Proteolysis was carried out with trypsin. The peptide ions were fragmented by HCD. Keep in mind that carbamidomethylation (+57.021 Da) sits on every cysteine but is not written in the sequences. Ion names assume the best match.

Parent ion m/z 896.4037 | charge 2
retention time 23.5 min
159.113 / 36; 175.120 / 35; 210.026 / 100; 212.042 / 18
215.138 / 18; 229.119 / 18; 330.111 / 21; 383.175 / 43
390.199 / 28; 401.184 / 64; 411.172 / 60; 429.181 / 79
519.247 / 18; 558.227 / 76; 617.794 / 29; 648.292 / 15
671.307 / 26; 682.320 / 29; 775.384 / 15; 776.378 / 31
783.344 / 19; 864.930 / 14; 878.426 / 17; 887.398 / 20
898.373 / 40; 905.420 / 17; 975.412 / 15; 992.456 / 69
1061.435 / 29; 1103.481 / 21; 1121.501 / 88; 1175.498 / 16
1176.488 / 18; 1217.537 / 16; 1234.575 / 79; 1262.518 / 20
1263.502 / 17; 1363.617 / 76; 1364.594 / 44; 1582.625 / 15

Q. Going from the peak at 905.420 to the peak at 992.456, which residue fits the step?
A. A difference of 87.036 is observed; it matches serine (S), residue mass 87.032.

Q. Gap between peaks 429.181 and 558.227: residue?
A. Here the gap is 129.046, a match for glutamate (E) with its residue mass of 129.043.

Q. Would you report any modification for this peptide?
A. Yes, modified as follows: cyclisation to pyroglutamate on the N-terminus.

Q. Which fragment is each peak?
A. 390.199 [y(3) +NEK] | 519.247 [y(4) +E] | 648.292 [y(5) +E] | 776.378 [y(6) +K] | 905.420 [y(7) +E] | 992.456 [y(8) +S] | 1121.501 [y(9) +E] | 1234.575 [y(10) +L] | 617.794 [y(10)++] | 1363.617 [y(11) +E] | 682.320 [y(11)++] | 330.111 [b(3) +[Gln->pyro-Glu]-QMS] | 429.181 [b(4) +V] | 558.227 [b(5) +E] | 671.307 [b(6) +L] | 887.398 [b(8) +ES] | 975.412 [y(8)-NH3] | 1103.481 [y(9)-H2O] | 1217.537 [y(10)-NH3] | 411.172 [b(4)-H2O] | 401.184 [a(4)] | 229.119 [int. VE]

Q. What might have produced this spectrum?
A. [Gln->pyro-Glu]-QMSVELESEKEENEK, probability 99%